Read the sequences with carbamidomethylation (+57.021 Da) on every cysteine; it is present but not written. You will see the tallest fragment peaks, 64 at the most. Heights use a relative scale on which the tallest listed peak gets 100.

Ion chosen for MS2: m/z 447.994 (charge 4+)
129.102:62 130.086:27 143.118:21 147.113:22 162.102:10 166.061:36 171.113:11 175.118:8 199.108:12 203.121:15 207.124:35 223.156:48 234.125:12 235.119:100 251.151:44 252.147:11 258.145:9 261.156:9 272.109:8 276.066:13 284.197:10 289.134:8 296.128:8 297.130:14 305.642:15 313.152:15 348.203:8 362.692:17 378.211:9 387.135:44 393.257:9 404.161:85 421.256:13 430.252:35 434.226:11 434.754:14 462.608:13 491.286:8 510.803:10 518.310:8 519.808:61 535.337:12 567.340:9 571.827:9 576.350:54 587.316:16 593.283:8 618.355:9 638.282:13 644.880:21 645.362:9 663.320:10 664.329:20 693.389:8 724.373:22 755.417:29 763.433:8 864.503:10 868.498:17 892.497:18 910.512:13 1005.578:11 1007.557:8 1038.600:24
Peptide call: KCDPHIGLLHR[+28.0313]GTEK
Est. probability: 0.90
Formula: C77H129N25O22S
Share of listed intensity explained: 70%
Cleavages seen: 10 of 14
Neutral mass: 1787.947 Da
Residues whose order the peaks leave open: K1-C2, G7-L8, G12-E14
Peaks accounted for:
y1+	147.113
y4+	434.226
y5+	618.355
y6+	755.417
y6++	378.211
y7+	868.498
y7++	434.754
y9+	1038.600
y9++	519.808
y10++	576.350
y11++	644.880
y11+++	430.252
y12+++	462.608
b2+	289.134
b3+	404.161
b5+	638.282
y1-H2O+	129.102
y1-NH3+	130.086
y2-H2O+	258.145
y9-H2O++	510.803
y10-H2O++	567.340
b2-NH3+	272.109
b3-NH3+	387.135
IG-CO internal	143.118
IG internal	171.113
PH-CO internal	207.124
HI-CO internal	223.156
PH internal	235.119
HI internal	251.151
CD internal	276.066
IGL internal	284.197
PHI internal	348.203
HIGL internal	421.256
PHIGL internal	518.310

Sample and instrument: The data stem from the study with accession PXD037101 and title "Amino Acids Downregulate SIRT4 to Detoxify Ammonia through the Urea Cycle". The specimen is from Mus musculus. Sample conditions: material: liver; extract: carbamyl-lysine peptide immunoenrichment. Digest: trypsin. Fragmentation by HCD; spectra measured on Orbitrap Fusion Lumos.